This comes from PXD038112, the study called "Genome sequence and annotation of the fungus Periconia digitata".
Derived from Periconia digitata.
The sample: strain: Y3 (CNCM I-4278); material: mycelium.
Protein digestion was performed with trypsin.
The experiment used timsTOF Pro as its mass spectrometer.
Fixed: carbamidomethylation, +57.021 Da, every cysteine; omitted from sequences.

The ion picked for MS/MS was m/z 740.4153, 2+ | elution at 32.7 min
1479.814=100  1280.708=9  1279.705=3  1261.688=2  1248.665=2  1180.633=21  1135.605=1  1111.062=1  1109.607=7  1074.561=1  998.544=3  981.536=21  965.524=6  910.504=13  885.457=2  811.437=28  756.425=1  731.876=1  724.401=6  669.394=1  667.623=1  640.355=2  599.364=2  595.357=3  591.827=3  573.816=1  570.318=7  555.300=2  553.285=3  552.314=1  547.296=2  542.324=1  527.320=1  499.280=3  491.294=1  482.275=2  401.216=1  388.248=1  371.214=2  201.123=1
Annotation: 482.275 -> y(4)+, 595.357 -> y(5)+ +L, 724.401 -> y(6)+ +E, 811.437 -> y(7)+ +S, 910.504 -> y(8)+ +V, 981.536 -> y(9)+ +A, 1109.607 -> y(10)+ +Q, 555.300 -> y(10)++, 1180.633 -> y(11)+ +A, 1279.705 -> y(12)+ +V, 640.355 -> y(12)++, 201.123 -> b(2)+ +SL, 499.280 -> b(5)+ +VAQ, 570.318 -> b(6)+ +A, 669.394 -> b(7)+ +V, 756.425 -> b(8)+ +S, 885.457 -> b(9)+ +E, 998.544 -> b(10)+ +L, 1135.605 -> b(11)+ +H, 1248.665 -> b(12)+ +L, 1261.688 -> y(12)-H2O+, 552.314 -> b(6)-H2O+, 553.285 -> b(6)-NH3+, 542.324 -> a(6)+, 1479.814 -> p+
Interpretation: SLVAQAVSELHLGR
Probability correct: 99%
Mods: none; Chemical formula: C64H110N20O20; Share of listed intensity explained: 87%; From protein: Coatomer subunit epsilon (PDIGIT_LOCUS5408, A0A9W4UAJ2); Organism: Periconia digitata; Neutral mass: 1478.816 Da; Termini: one end was not made by the enzyme; Stretches of unproven order: S1-L2, G13-R14